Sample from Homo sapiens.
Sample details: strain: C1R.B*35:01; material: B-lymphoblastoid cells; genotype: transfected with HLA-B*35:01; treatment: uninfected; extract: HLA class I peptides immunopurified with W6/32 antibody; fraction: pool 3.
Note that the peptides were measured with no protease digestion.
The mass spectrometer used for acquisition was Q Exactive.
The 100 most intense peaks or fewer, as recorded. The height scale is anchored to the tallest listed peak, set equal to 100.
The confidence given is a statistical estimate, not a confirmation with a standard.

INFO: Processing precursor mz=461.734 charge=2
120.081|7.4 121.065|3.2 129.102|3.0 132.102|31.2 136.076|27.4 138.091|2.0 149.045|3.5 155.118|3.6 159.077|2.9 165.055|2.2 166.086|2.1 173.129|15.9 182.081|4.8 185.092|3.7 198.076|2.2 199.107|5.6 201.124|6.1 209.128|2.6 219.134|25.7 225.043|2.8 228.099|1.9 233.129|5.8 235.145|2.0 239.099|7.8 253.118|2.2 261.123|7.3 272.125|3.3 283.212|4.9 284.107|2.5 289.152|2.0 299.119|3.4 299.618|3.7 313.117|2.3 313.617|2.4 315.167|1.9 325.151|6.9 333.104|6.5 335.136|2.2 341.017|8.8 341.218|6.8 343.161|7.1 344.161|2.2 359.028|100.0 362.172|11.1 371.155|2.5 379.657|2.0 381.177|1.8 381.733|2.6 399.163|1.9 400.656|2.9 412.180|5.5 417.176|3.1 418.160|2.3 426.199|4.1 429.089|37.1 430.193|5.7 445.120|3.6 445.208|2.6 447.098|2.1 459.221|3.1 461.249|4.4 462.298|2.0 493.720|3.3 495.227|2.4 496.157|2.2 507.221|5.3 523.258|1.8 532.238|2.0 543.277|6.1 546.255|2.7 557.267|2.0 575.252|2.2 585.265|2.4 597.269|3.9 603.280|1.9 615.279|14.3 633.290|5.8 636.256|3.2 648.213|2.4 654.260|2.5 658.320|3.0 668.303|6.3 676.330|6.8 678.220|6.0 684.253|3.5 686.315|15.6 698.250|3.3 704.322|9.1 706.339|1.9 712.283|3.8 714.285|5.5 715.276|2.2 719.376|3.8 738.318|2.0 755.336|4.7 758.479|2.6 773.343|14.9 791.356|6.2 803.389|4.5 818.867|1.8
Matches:
* TPYPSSASL 0.99
Chemical formula: C41H63N9O15; Monoisotopic mass: 921.4444 Da; Share of listed intensity explained: 36%; Bonds covered: 7 of 8; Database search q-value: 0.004; Protein's organism: Homo sapiens; Order not fixed by the main ion series: T1-P2
Fragment assignments: 132.10 (y1), 136.08 (imm Y), 199.11 (b2), 201.12 (y2-H2O), 219.13 (y2), 272.13 (int. PSS), 343.16 (int. PSSA), 344.16 (int. PSSA isotope), 362.17 (b3), 430.19 (int. PSSAS), 445.21 (int. PYPS), 459.22 (b4), 532.24 (int. PYPSS), 543.28 (y6-H2O), 546.26 (b5), 603.28 (int. PYPSSA), 615.28 (b6-H2O), 633.29 (b6), 676.33 (a7), 686.32 (b7-H2O), 704.32 (b7), 706.34 (y7-H2O), 773.34 (b8-H2O), 791.36 (b8), 803.39 (y8-H2O)